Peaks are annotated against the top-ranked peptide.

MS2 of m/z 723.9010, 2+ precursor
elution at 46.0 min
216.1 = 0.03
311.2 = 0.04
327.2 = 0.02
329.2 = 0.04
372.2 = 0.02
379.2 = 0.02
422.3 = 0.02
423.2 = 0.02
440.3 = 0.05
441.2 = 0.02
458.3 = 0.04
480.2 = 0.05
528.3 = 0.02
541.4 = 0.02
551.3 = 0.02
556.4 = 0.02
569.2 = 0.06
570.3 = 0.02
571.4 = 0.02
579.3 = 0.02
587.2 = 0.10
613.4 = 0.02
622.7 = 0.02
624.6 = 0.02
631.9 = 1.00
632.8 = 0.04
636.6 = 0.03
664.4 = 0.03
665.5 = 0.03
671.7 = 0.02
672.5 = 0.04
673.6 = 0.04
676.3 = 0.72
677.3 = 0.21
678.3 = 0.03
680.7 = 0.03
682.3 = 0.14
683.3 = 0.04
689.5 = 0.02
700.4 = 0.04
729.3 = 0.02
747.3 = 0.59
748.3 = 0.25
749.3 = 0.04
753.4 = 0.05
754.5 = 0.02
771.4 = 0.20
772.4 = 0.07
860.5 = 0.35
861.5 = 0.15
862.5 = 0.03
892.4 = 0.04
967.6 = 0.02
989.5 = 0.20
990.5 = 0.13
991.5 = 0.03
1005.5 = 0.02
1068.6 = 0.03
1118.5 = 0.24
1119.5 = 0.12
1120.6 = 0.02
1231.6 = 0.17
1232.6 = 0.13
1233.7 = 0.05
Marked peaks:
m/z 379.2: y3
m/z 480.2: y4
m/z 579.3: y5
m/z 676.3: y6
m/z 747.3: y7
m/z 860.5: y8
m/z 989.5: y9
m/z 1118.5: y10
m/z 1231.6: y11
m/z 216.1: b2
m/z 329.2: b3
m/z 458.3: b4
m/z 587.2: b5
m/z 700.4: b6
m/z 771.4: b7
m/z 967.6: b9
m/z 1068.6: b10
m/z 729.3: y7-H2O
m/z 311.2: b3-H2O
m/z 440.3: b4-H2O
m/z 569.2: b5-H2O
m/z 682.3: b6-H2O
m/z 753.4: b7-H2O
m/z 677.3: y6 13C
m/z 748.3: y7 13C
m/z 772.4: b7 13C
m/z 861.5: y8 13C
m/z 990.5: y9 13C
m/z 1119.5: y10 13C
m/z 1232.6: y11 13C
Possible peptides:
#1 SKLEEIAPVTGFR (almost certain, 99%)
Modifications: none
Elemental formula: C65H107N17O20
Theoretical neutral mass: 1445.7878 Da
Error: -0.3 ppm
Intensity explained: 70%
Bond coverage: 9 of 12
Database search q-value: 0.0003
From protein: Splicing factor TSR1 (TCDM_01758, V5B896)
Organism: Trypanosoma cruzi
Measured neutral mass: 1445.787 Da
Order not shown by the fragments: S1-K2, G11-R13

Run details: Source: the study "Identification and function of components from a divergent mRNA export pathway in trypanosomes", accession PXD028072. The sample material stems from Trypanosoma cruzi Dm28c. The protease used was trypsin. The instrument in this experiment was LTQ Orbitrap XL ETD. Fragment masses are of low resolution, good to about 0.5 m/z.